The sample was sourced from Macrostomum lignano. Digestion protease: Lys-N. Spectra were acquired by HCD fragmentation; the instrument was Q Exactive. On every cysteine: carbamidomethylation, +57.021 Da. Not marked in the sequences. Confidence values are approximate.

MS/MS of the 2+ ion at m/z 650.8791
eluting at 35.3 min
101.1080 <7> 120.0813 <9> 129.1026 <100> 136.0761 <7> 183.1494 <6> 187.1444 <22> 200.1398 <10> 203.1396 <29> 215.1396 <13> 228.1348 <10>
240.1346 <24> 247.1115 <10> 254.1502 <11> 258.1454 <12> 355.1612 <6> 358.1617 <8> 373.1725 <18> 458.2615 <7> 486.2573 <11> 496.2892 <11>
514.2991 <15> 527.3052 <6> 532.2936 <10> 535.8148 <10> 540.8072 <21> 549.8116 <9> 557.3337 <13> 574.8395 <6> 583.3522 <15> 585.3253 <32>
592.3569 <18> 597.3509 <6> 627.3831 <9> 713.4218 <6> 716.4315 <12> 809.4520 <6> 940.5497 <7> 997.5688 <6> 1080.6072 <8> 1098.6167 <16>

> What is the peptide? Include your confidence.
KEDLVKNLGTIA
Certainty: very high

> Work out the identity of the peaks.
m/z 203.1396: y2
m/z 716.4315: y7
m/z 258.1454: b2
m/z 373.1725: b3
m/z 486.2573: b4
m/z 585.3253: b5
m/z 713.4218: b6
m/z 940.5497: b8
m/z 997.5688: b9
m/z 1098.6167: b10
m/z 549.8116: b10^2+
m/z 240.1346: b2-18
m/z 355.1612: b3-18
m/z 809.4520: b7-18
m/z 1080.6072: b10-18
m/z 540.8072: b10-18^2+
m/z 597.3509: b11-18^2+
m/z 101.1080: a1
m/z 458.2615: a4
m/z 557.3337: a5
m/z 187.1444: internal TI-28
m/z 200.1398: internal NL-28
m/z 215.1396: internal TI
m/z 228.1348: internal NL
m/z 358.1617: internal EDL

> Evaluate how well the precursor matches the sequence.
Error +2.9 ppm vs. calculated m/z 650.8772.